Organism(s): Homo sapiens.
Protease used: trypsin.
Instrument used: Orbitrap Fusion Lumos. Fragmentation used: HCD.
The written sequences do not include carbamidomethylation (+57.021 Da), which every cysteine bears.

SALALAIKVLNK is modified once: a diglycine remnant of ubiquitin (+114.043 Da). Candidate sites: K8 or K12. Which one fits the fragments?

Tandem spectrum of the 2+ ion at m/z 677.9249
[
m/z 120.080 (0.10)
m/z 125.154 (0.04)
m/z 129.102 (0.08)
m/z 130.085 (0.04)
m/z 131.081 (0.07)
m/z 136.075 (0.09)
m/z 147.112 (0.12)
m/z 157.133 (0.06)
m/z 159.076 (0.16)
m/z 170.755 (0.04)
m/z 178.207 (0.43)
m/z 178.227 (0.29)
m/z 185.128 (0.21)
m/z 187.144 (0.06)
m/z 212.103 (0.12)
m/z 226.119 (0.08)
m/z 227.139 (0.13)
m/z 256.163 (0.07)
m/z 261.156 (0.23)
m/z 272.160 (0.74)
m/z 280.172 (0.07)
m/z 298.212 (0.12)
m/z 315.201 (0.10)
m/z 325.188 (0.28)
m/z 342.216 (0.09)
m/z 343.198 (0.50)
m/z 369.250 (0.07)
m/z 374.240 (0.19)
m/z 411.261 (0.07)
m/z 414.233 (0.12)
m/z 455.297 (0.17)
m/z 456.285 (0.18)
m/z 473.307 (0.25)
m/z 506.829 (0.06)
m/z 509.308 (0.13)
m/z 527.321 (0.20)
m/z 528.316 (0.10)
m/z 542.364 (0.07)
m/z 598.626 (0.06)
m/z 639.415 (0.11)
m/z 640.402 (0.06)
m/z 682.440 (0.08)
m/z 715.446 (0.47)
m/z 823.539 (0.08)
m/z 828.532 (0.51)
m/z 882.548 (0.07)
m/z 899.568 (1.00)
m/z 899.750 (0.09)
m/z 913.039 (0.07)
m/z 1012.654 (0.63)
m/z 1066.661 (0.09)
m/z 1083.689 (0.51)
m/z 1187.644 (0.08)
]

Modified at K8: SALALAIK(+114.04)VLNK. A fit to y1+ at 147.112, y3+ at 374.240 and y4+ at 473.307 is obtained with K8 and not with K12.

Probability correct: 99%
Fragment assignments: 899.568 y7+, 272.160 b3+, 1012.654 y8+, 1083.689 y9+, 828.532 y6+, 343.198 b4+, 715.446 y5+, 325.188 b4-H2O+, 473.307 y4+, 261.156 y2+, 185.128 internal AL, 527.321 b6+, 374.240 y3+, 456.285 b5+, 455.297 y4-H2O+, 159.076 b2+, 509.308 b6-H2O+, 298.212 internal LAL, 147.112 y1+, 315.201 a4+, 342.216 internal K(+114.04)V, 1066.661 y9-NH3+, 129.102 y1-H2O+, 369.250 internal ALAL, 256.163 internal ALA, 882.548 b8+, 131.081 a2+, 640.402 b7+, 506.829 y8++, 157.133 internal AL-CO, 130.085 y1-NH3+